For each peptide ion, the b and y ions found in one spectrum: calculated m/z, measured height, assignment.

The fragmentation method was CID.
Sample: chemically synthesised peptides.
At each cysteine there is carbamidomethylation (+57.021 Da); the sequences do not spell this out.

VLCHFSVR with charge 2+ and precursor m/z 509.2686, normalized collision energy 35
{175.119, 254} y1
{213.160, 135} b2
{254.648, 7} y4^2
{274.187, 60} y2
{323.177, 109} y5^2
{329.163, 14} b5^2
{361.219, 241} y3
{373.190, 201} b3
{403.192, 1000} y6^2
{422.213, 37} b7^2
{459.734, 585} y7^2
{510.249, 1} b4
{645.347, 701} y5
{657.318, 146} b5
{744.350, 40} b6
{805.377, 888} y6
{843.418, 199} b7
{918.461, 33} y7

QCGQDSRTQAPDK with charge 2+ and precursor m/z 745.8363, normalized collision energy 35
{262.140, 52} y2
{359.193, 523} y3
{430.230, 369} y4
{474.177, 54} b4
{531.225, 43} b9^2
{558.288, 83} y5
{566.744, 73} b10^2
{573.281, 69} y10^2
{589.203, 377} b5
{601.792, 110} y11^2
{659.336, 101} y6
{672.784, 1000} b12^2
{676.236, 35} b6
{681.807, 269} y12^2
{815.437, 183} y7
{832.337, 52} b7
{902.469, 651} y8
{1017.496, 62} y9
{1061.443, 167} b9
{1132.480, 475} b10
{1145.555, 20} y10
{1202.576, 311} y11
{1344.560, 188} b12

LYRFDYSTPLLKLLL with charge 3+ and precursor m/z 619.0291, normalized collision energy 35
{217.132, 1} b3^2
{243.686, 7} y4^2
{290.666, 1} b4^2
{300.228, 1} y5^2
{356.770, 12} y6^2
{405.297, 14} y7^2
{523.751, 121} b8^2
{580.868, 7} y10^2
{628.819, 59} b10^2
{685.361, 69} b11^2
{695.351, 135} b5
{711.916, 7} y12^2
{712.533, 161} y6
{749.409, 43} b12^2
{789.966, 20} y13^2
{805.951, 250} b13^2
{809.586, 1000} y7
{858.414, 214} b6
{862.493, 761} b14^2
{871.498, 11} y14^2
{910.634, 41} y8
{945.446, 104} b7
{997.666, 11} y9
{1046.494, 743} b8
{1143.547, 2} b9
{1160.729, 2} y10
{1256.631, 10} b10
{1275.756, 1} y11
{1369.715, 28} b11
{1497.810, 1} b12

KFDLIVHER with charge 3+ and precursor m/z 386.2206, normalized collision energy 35
{175.119, 37} y1
{196.102, 1} b3^2
{221.114, 165} y3^2
{270.648, 159} y4^2
{276.171, 8} b2
{304.162, 109} y2
{309.186, 2} b5^2
{327.190, 28} y5^2
{358.721, 7} b6^2
{383.732, 14} y6^2
{391.198, 13} b3
{427.250, 19} b7^2
{441.220, 593} y3
{441.246, 593} y7^2
{491.771, 15} b8^2
{504.282, 74} b4
{514.780, 1000} y8^2
{540.289, 301} y4
{617.366, 109} b5
{653.373, 47} y5
{716.434, 22} b6
{766.457, 19} y6
{853.493, 1} b7
{881.484, 4} y7
{982.536, 1} b8

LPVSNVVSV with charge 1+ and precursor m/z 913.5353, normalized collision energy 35
{304.187, 5} y3
{310.213, 49} b3
{397.245, 58} b4
{403.255, 5} y4
{511.287, 135} b5
{517.298, 9} y5
{604.330, 57} y6
{610.356, 956} b6
{703.398, 12} y7
{709.424, 1000} b7
{796.456, 283} b8
{800.451, 89} y8

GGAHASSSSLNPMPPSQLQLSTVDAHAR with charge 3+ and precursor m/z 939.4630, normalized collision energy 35
{284.627, 4} b7^2
{285.143, 3} y5^2
{323.146, 14} b4
{328.143, 3} b8^2
{383.215, 19} y3
{385.201, 10} y7^2
{394.183, 29} b5
{428.201, 22} b10^2
{454.252, 46} y4
{481.215, 21} b6
{485.223, 37} b11^2
{485.259, 37} y9^2
{533.749, 69} b12^2
{549.289, 24} y10^2
{569.279, 64} y5
{599.269, 19} b13^2
{647.796, 33} b14^2
{655.279, 17} b8
{668.347, 26} y6
{669.860, 31} y12^2
{696.322, 6} b15^2
{713.376, 40} y13^2
{739.838, 28} b16^2
{742.311, 38} b9
{769.395, 74} y7
{803.868, 49} b17^2
{810.429, 1000} y15^2
{855.396, 80} b10
{856.427, 169} y8
{860.410, 73} b18^2
{924.439, 312} b19^2
{924.475, 312} y17^2
{969.438, 234} b11
{969.511, 234} y9
{980.981, 123} b20^2
{981.497, 123} y18^2
{1024.497, 53} b21^2
{1038.039, 44} y19^2
{1066.491, 66} b12
{1075.021, 78} b22^2
{1081.555, 14} y20^2
{1097.570, 66} y10
{1124.555, 23} b23^2
{1125.071, 67} y21^2
{1168.587, 153} y22^2
{1197.532, 491} b13
{1210.654, 32} y11
{1212.103, 107} y23^2
{1217.587, 39} b25^2
{1247.621, 64} y24^2
{1286.116, 44} b26^2
{1294.584, 31} b14
{1321.635, 38} b27^2
{1338.712, 11} y12
{1351.669, 22} y26^2
{1425.745, 8} y13
{1478.669, 3} b16
{1522.797, 24} y14
{1606.728, 5} b17
{1619.850, 165} y15
{1719.812, 4} b18
{1750.891, 10} y16
{1847.870, 15} b19
{1847.943, 15} y17
{1961.986, 4} y18

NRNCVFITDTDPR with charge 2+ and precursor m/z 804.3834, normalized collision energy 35
{271.151, 2} b2
{272.172, 377} y2
{385.194, 8} b3
{387.199, 8} y3
{396.185, 14} b6^2
{409.206, 13} y7^2
{452.727, 25} b7^2
{488.246, 45} y4
{503.250, 11} b8^2
{532.275, 8} y9^2
{545.225, 51} b4
{603.273, 15} y5
{611.288, 17} b10^2
{612.290, 16} y10^2
{644.293, 13} b5
{669.311, 10} y11^2
{704.321, 28} y6
{717.328, 13} b12^2
{747.362, 20} y12^2
{817.405, 2} y7
{904.446, 8} b7
{964.473, 6} y8
{1005.493, 4} b8
{1120.520, 150} b9
{1221.568, 2} b10
{1336.595, 1000} b11
{1337.615, 466} y11
{1433.648, 18} b12

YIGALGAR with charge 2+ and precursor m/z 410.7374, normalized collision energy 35
{175.119, 5} y1
{208.634, 1} y4^2
{244.153, 1} y5^2
{246.156, 6} y2
{272.664, 1} y6^2
{277.155, 349} b2
{303.178, 98} y3
{329.206, 5} y7^2
{334.176, 24} b3
{405.213, 1} b4
{416.262, 69} y4
{487.299, 22} y5
{518.297, 61} b5
{544.320, 1000} y6
{575.319, 7} b6
{646.356, 5} b7
{657.404, 18} y7

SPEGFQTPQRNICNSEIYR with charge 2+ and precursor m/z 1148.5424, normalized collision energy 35
{338.182, 56} y2
{371.156, 42} b4
{451.266, 413} y3
{518.225, 38} b5
{580.309, 124} y4
{621.797, 18} b11^2
{646.283, 88} b6
{667.341, 436} y5
{678.339, 33} b12^2
{747.331, 119} b7
{758.354, 104} b13^2
{775.381, 251} y12^2
{781.384, 302} y6
{815.376, 111} b14^2
{825.904, 92} y13^2
{844.384, 52} b8
{889.934, 58} y14^2
{923.413, 77} b16^2
{941.415, 367} y7
{963.468, 166} y15^2
{972.442, 94} b9
{1054.499, 303} y8
{1061.487, 53} b18^2
{1128.543, 1000} b10
{1168.542, 313} y9
{1242.586, 138} b11
{1324.643, 57} y10
{1355.670, 132} b12
{1452.701, 22} y11
{1515.701, 140} b13
{1549.754, 17} y12
{1629.744, 88} b14
{1650.802, 6} y13
{1716.776, 67} b15
{1778.860, 18} y14
{1845.818, 101} b16
{1925.929, 5} y15

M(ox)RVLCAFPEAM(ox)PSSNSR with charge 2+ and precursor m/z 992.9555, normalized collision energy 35
{304.144, 56} b2
{376.194, 62} y3
{403.212, 21} b3
{433.195, 11} y8^2
{463.226, 59} y4
{496.246, 25} b8^2
{516.296, 48} b4
{546.243, 60} y10^2
{550.258, 35} y5
{596.286, 85} b10^2
{647.311, 453} y6
{655.296, 83} y12^2
{676.327, 78} b5
{718.330, 39} b12^2
{735.311, 38} y13^2
{747.364, 136} b6
{791.853, 55} y14^2
{794.346, 86} y7
{805.362, 110} b14^2
{841.387, 68} y15^2
{862.384, 218} b15^2
{865.383, 1000} y8
{894.432, 390} b7
{905.900, 103} b16^2
{919.438, 244} y16^2
{994.426, 3} y9
{1091.479, 548} y10
{1120.528, 924} b9
{1191.565, 158} b10
{1238.547, 114} y11
{1309.584, 113} y12
{1338.600, 232} b11
{1435.653, 48} b12
{1469.615, 124} y13
{1522.685, 89} b13
{1582.699, 102} y14
{1609.717, 3} b14
{1681.767, 118} y15
{1723.760, 27} b15
{1810.792, 31} b16
{1837.868, 16} y16

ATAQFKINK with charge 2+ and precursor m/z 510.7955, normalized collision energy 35
{147.113, 21} y1
{173.092, 98} b2
{244.129, 51} b3
{261.156, 188} y2
{324.179, 1} b6^2
{325.205, 4} y5^2
{372.188, 69} b4
{374.240, 161} y3
{380.721, 168} b7^2
{389.235, 86} y6^2
{424.753, 1000} y7^2
{437.743, 29} b8^2
{475.277, 458} y8^2
{502.335, 951} y4
{519.256, 51} b5
{647.351, 38} b6
{649.403, 485} y5
{760.435, 298} b7
{777.462, 219} y6
{848.499, 301} y7
{874.478, 185} b8
{949.547, 4} y8

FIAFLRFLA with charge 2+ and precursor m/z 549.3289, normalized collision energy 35
{203.139, 22} y2
{253.658, 15} y4^2
{261.160, 295} b2
{310.200, 8} y5^2
{332.197, 133} b3
{350.207, 35} y3
{374.729, 14} b6^2
{383.734, 21} y6^2
{419.253, 58} y7^2
{448.263, 176} b7^2
{475.795, 67} y8^2
{479.265, 87} b4
{504.805, 1000} b8^2
{506.309, 221} y4
{592.349, 68} b5
{619.393, 184} y5
{748.450, 103} b6
{766.461, 257} y6
{837.498, 797} y7
{895.519, 178} b7
{950.582, 19} y8
{1008.603, 18} b8

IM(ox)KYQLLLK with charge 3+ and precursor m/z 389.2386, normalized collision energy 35
{147.113, 102} y1
{187.144, 12} y3^2
{195.114, 7} b3^2
{260.197, 75} y2
{261.127, 68} b2
{340.675, 22} b5^2
{373.281, 139} y3
{389.222, 2} b3
{389.247, 2} y6^2
{397.217, 34} b6^2
{453.295, 491} y7^2
{453.760, 491} b7^2
{486.365, 162} y4
{510.302, 37} b8^2
{526.812, 1000} y8^2
{552.285, 17} b4
{614.424, 26} y5
{680.344, 21} b5
{777.487, 62} y6
{793.428, 34} b6
{905.582, 4} y7
{906.512, 46} b7